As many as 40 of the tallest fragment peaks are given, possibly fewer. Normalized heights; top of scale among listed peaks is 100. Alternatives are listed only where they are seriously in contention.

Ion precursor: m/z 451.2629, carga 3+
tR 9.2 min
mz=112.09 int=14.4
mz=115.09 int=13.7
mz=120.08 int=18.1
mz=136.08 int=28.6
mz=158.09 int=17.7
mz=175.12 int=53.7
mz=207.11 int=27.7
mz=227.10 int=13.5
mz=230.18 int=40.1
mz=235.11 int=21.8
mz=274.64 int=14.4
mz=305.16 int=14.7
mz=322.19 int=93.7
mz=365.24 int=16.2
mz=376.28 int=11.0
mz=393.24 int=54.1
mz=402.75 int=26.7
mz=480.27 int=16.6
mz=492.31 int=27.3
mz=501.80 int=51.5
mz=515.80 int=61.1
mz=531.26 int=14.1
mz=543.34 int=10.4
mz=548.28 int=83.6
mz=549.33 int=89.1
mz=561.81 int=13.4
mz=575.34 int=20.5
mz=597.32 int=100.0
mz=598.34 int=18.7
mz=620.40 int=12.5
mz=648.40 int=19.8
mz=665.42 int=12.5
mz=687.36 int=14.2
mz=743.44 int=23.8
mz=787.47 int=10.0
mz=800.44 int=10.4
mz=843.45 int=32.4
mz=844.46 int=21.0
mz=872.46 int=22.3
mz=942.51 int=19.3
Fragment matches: y1 (175.12); y2 (322.19); y4 (548.28); y4++ (274.64); y8++ (480.27); b1 (393.24); b2 (492.31); b3 (549.33); b4 (648.40); b5++ (402.75); b7++ (515.80); y1-NH3 (158.09); y2-NH3 (305.16); y4-NH3 (531.26); y5-NH3 (687.36); y7-NH3 (843.45); y8-NH3 (942.51); b5-NH3 (787.47); a1 (365.24); a4 (620.40); int. PE (227.10); immonium R-NH3 (112.09); immonium F (120.08); immonium Y (136.08)
Shortlist:
#1 [TMT6plex]-YVGVRPEFR (confidence 99%)
Mods: a TMT 6/10/11-plex tag on the N-terminus
Elemental formula: C60[13C]4H99N16[15N]O15
Error: +4.3 ppm
Cleavages seen: 7 of 8
Protein match: 6-phosphogluconolactonase (pgl, Q8X926)
Protein positions: 51-59
Species: Escherichia coli
Neutral mass: 1350.767 Da
Peptide ends: one end was not made by the enzyme

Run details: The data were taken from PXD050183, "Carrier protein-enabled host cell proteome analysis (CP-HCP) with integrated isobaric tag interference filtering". Species: Escherichia coli. Experimental condition: strain: DH5-alpha; material: cell lysate digest; medium: LB broth. Protease used: trypsin. Spectra from Orbitrap Fusion, fragmentation method HCD.